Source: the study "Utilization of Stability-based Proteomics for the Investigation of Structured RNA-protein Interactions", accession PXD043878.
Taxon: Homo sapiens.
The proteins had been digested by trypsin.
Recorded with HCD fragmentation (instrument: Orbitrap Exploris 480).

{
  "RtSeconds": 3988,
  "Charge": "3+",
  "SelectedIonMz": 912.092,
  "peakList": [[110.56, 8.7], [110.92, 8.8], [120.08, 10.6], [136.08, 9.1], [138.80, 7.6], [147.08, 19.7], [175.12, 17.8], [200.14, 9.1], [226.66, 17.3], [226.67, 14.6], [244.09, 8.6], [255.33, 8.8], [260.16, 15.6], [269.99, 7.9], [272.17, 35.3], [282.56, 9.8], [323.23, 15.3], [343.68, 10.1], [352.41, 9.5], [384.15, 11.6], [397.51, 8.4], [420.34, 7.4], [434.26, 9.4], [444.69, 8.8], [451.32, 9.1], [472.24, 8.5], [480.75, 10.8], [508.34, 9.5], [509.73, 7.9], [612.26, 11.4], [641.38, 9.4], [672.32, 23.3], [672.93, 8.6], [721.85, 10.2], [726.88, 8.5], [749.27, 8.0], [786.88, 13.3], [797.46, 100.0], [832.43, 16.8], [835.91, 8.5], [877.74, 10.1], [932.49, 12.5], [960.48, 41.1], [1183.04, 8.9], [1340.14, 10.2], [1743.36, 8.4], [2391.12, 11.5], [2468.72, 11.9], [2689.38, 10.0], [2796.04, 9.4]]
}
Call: (+304.21)-EHNFQPGDNVEVC(+45.99)EGELINLQ
Probability correct: 0.90
Close rivals: n/a
Elemental formula: C110[13C]7H181N29[15N]2O40S2
Protein's organism: Homo sapiens
Residues whose order the peaks leave open: H2-F4, P6-N9, E11-V12, C13-N19
What each peak is:
* 120.08 = Imm-F
* 147.08 = y1
* 260.16 = y2
* 384.15 = internal PGDN
* 434.26 = b1
* 472.24 = b5-NH3++
* 480.75 = b5++
* 612.26 = internal PGDNVE
* 672.32 = b9++
* 721.85 = b10++
* 832.43 = b4
* 835.91 = b12++
* 932.49 = a5
* 960.48 = b5